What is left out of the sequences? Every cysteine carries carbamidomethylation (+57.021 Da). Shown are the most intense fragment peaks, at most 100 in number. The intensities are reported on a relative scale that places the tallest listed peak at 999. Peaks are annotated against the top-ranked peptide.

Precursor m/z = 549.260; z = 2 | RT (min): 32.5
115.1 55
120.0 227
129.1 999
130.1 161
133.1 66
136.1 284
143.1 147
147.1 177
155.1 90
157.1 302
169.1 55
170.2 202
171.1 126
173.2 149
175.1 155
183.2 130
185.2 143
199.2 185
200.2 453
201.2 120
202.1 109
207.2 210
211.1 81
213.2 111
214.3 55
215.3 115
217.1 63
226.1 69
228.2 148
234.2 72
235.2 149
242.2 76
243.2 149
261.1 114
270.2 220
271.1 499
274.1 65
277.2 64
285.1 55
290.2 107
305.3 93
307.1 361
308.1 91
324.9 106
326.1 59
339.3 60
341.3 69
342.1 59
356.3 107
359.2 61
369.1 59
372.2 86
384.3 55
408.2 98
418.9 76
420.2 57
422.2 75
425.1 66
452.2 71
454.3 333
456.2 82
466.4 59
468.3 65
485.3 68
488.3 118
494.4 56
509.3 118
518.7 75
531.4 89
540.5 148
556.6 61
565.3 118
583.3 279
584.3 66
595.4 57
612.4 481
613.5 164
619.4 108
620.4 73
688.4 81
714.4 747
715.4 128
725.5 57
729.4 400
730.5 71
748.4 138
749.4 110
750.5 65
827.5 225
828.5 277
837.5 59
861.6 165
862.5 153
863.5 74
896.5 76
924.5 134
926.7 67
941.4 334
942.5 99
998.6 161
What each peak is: y1 (147.1), y2 (307.1), y3 (454.3), y4 (583.3), y5 (714.4), y6 (827.5), y7 (941.4), b2 (157.1), b3 (271.1), b4 (384.3), y4-18 (565.3), a2 (129.1), a3 (243.2), a4 (356.3), prec-18^2 (540.5), Imm-F (120.0), y4 M+1 (584.3), y5 M+1 (715.4), y7 M+1 (942.5)
Peptide: GVNIMEFCK (confidence 99%)
Molecular formula: C47H76N12O14S2
Observed mass: 1096.505 Da
Order not fixed by the main ion series: G1-V2

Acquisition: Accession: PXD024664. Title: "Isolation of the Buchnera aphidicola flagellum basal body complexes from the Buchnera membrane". organism=Buchnera aphidicola str. APS (Acyrthosiphon pisum). Conditions of this sample: strain: APS (symbiont of Acyrthosiphon pisum); material: Buchnera cells isolated from pea aphids; host: Acyrthosiphon pisum line LSR1, 4th instar. Digestion: trypsin. Mass spectrometer: Orbitrap Fusion. Fragment m/z values are accurate only to about 0.5.